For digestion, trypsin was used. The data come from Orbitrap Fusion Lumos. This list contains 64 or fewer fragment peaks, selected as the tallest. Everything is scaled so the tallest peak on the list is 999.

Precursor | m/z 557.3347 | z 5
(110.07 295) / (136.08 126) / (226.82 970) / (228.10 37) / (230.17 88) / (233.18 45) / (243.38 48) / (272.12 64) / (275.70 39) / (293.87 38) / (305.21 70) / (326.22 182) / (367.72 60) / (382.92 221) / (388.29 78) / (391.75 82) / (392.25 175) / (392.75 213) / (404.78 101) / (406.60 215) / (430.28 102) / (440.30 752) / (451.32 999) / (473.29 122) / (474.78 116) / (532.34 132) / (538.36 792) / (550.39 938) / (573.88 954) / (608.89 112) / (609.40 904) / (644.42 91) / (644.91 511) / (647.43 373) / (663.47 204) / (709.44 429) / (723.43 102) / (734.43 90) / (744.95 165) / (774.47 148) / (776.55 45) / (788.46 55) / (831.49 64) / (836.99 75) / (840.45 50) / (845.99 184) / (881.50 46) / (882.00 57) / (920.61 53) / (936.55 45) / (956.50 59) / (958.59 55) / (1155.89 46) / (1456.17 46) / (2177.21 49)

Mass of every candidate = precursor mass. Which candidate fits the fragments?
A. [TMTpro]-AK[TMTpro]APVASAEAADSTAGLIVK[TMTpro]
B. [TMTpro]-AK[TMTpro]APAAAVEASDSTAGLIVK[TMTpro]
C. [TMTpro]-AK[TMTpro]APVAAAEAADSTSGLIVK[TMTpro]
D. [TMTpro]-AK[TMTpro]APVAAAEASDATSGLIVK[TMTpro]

Answer D: [TMTpro]-AK[TMTpro]APVAAAEASDATSGLIVK[TMTpro]. For the b and y ions, the match counts are 11 for A, 12 for B, 15 for C and 17 for D.

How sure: secure, 99%
Annotated peaks: {"272.12": "internal-AAE", "275.70": "y2^2+", "305.21": "cleaved tag", "404.78": "b2^2+", "440.30": "b3^2+", "451.32": "y1", "538.36": "b5^2+", "550.39": "y2", "573.88": "b6^2+", "609.40": "b7^2+", "644.91": "b8^2+", "663.47": "y3", "709.44": "b9^2+", "744.95": "b10^2+", "776.55": "y4", "788.46": "b11^2+", "836.99": "b12-H2O^2+", "845.99": "b12^2+", "881.50": "b13^2+", "882.00": "b13^2+ isotope", "920.61": "y6"}